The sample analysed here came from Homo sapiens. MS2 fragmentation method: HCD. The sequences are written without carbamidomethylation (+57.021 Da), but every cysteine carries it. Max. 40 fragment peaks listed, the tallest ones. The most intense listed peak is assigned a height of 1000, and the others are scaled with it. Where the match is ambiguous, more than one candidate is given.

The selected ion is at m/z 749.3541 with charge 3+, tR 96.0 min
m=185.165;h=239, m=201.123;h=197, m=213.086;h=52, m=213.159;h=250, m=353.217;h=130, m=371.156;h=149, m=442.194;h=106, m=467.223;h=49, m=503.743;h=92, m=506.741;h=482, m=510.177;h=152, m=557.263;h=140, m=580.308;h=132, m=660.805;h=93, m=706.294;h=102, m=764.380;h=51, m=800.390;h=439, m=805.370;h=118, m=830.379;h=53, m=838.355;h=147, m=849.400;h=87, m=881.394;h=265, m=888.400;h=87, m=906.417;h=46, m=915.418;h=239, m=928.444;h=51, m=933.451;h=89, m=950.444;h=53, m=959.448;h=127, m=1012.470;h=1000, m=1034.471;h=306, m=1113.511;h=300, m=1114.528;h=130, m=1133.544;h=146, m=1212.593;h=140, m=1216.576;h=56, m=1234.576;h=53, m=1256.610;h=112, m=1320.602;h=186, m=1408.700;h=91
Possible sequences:
1) SLQPCHDPVVTPDGYLYER (confidence 99%)
Formula: C99H148N26O32S | Monoisotopic mass: 2245.0474 Da | Precursor mass error: -3.1 ppm | Intensity explained: 68% | Bonds covered: 10 of 18 | Source protein: Nitric oxide synthase-interacting protein (NOSIP, Q9Y314) | Protein's organism: Homo sapiens
Peak annotations:
467.223  y(3)+
580.308  y(4)+
800.390  y(6)+
915.418  y(7)+
1012.470  y(8)+
506.741  y(8)++
1113.511  y(9)+
557.263  y(9)++
1212.593  y(10)+
1408.700  y(12)+
959.448  y(16)++
201.123  b(2)+
838.355  b(7)+
1034.471  b(9)+
1133.544  b(10)+
1234.576  b(11)+
950.444  y(16)-H2O++
706.294  b(6)-NH3+
1216.576  b(11)-H2O+
213.086  int DP
371.156  int TPDG
510.177  int PCHD